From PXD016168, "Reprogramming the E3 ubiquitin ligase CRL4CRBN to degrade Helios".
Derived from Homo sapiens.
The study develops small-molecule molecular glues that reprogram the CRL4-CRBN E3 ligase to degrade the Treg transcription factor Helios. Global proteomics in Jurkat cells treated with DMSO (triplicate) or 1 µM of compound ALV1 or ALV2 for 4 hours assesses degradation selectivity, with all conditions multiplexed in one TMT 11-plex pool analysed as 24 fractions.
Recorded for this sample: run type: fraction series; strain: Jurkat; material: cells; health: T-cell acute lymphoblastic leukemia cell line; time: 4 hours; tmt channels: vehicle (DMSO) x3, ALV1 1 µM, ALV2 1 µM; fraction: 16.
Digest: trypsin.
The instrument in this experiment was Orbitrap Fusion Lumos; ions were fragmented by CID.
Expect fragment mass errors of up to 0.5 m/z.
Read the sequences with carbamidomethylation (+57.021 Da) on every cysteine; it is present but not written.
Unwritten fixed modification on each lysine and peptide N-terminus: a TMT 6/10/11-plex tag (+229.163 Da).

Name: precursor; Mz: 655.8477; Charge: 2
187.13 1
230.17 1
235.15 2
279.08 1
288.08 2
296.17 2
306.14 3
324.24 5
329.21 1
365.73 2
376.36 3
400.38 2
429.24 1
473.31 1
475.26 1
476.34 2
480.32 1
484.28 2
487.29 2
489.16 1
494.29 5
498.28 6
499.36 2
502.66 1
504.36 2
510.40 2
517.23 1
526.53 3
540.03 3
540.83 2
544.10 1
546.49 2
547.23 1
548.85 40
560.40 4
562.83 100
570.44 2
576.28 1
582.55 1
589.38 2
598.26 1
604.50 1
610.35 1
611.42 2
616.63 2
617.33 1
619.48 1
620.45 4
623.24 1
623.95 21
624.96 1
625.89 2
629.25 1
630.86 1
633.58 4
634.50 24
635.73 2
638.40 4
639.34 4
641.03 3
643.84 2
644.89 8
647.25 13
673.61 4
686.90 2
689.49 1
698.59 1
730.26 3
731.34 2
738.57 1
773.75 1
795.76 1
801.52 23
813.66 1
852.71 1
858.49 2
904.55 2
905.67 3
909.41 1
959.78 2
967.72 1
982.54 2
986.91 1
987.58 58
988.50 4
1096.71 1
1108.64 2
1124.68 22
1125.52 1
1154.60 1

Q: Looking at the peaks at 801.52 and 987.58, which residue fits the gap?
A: The peaks are 186.06 apart, matching tryptophan (W) with residue mass 186.08.

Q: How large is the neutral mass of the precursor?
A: 1309.681 Da [(m/z − 1.00728) × 2].

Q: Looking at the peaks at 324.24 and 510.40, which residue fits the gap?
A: Measured gap 186.16 versus residue mass 186.08: a match to tryptophan (W).

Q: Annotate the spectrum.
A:
ion	m/z
y3	324.24
y4	510.40
y6	638.40
y7²⁺	376.36
b3	560.40
b4	673.61
b6	801.52
b7	987.58
b8	1124.68
b8²⁺	562.83
y3-H2O	306.14
y6-H2O	620.45
prec-H2O²⁺	647.25
b7 13C	988.50
b8 13C	1125.52

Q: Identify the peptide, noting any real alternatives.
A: VACIGAWHPA (99%)

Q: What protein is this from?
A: Large ribosomal subunit protein uL3 (RPL3, P39023), residues 251 to 260; the same sequence is also encoded elsewhere (other genes: 1).

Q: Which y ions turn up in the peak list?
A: y3, y4, y6 and y7.

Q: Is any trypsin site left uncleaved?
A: There are none.